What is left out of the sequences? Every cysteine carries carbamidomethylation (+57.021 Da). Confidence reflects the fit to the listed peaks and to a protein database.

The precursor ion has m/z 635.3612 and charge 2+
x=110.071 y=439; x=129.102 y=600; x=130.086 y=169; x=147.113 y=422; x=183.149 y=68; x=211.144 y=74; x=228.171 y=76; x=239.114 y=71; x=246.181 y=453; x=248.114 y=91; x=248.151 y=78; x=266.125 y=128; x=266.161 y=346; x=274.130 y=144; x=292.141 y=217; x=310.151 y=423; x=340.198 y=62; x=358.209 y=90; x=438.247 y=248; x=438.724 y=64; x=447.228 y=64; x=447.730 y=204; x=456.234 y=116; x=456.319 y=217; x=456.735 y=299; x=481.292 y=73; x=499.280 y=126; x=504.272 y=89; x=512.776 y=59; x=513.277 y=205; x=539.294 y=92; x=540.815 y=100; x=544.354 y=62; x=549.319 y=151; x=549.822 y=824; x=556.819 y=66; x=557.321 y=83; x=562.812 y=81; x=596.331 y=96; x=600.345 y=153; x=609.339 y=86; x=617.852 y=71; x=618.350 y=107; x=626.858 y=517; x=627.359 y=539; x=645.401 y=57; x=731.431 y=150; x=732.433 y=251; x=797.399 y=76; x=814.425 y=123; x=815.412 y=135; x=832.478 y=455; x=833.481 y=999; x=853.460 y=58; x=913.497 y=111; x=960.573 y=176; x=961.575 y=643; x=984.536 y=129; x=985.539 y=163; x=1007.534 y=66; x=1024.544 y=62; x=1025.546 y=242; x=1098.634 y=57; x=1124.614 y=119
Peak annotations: y1 147.11 | y2 246.18 | y4 456.32 | y7 731.43 | y8 832.48 | y9 960.57 | y10++ 549.32 | b3 310.15 | b4 438.25 | b5 539.29 | b9++ 456.23 | b10 1024.54 | b10++ 512.78 | y1-H2O 129.10 | y1-NH3 130.09 | y2-H2O 228.17 | b3-H2O 292.14 | b9-H2O++ 447.23 | int PI-CO 183.15 | int PI 211.14 | int TH 239.11 | int HK 266.16 | immonium H 110.07
Rank 1: ATHKTSTSPIVK
Certainty: firm, 99%
Mods: none
Precursor mass error: -0.8 ppm
Matched intensity: 40%
Bond coverage: 8 of 11
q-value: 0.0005
Termini: one end was not made by the enzyme

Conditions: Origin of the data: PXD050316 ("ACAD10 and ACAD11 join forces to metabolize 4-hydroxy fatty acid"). The specimen is from Homo sapiens. enzyme=Glu-C. Mass spectrometer: Orbitrap Fusion Lumos. Fragmentation method: HCD.